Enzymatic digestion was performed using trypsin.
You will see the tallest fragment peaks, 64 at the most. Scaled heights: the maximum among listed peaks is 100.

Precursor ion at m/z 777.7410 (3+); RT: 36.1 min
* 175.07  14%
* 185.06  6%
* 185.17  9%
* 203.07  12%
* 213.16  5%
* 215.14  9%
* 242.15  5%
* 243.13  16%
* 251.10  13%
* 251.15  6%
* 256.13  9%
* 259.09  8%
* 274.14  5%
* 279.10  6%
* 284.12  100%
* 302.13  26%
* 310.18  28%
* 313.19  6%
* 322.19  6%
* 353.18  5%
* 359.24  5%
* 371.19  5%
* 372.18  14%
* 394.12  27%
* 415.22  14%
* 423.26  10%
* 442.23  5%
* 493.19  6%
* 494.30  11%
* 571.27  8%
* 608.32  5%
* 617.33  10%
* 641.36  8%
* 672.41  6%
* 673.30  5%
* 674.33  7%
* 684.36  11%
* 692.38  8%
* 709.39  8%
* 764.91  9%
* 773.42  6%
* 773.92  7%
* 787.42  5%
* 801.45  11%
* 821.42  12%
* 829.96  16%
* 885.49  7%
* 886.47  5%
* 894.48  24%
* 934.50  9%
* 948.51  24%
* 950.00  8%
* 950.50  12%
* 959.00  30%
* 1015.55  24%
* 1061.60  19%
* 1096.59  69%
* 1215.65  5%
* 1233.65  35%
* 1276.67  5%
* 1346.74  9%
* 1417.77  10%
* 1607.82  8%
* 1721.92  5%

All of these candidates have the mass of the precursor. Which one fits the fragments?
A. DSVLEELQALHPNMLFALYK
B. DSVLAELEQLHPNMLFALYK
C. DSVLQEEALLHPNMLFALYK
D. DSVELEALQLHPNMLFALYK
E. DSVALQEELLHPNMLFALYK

DSVLEELQALHPNMLFALYK (A). Ion matches (b and y): 20 for A, 14 for B, 14 for C, 15 for D and 12 for E.

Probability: 99%
Peak annotations:
- a2, 175.07
- b2-H2O, 185.06
- int(VL-CO), 185.17
- b2, 203.07
- int(VL), 213.16
- int(LE-CO), 215.14
- int(LQ), 242.15
- int(LE), 243.13
- int(LH), 251.15
- int(EE), 259.09
- a3, 274.14
- b3-H2O, 284.12
- b3, 302.13
- y2, 310.18
- int(LQA), 313.19
- int(ALH), 322.19
- int(ELQ-H2O), 353.18
- int(ELQ), 371.19
- int(LEE), 372.18
- b4, 415.22
- y3, 423.26
- int(ELQA), 442.23
- y4, 494.30
- y10++, 617.33
- y5, 641.36
- b6, 673.30
- int(PNMLFA), 674.33
- y12++, 709.39
- y13-NH3++, 764.91
- y13++, 773.42
- y13++ M+1, 773.92
- y14++, 829.96
- y7, 885.49
- y15++, 894.48
- y16-H2O++, 950.00
- y16-H2O++ M+1, 950.50
- y16++, 959.00
- y17++, 1015.55
- y9, 1096.59
- y10, 1233.65
- y11, 1346.74
- y12, 1417.77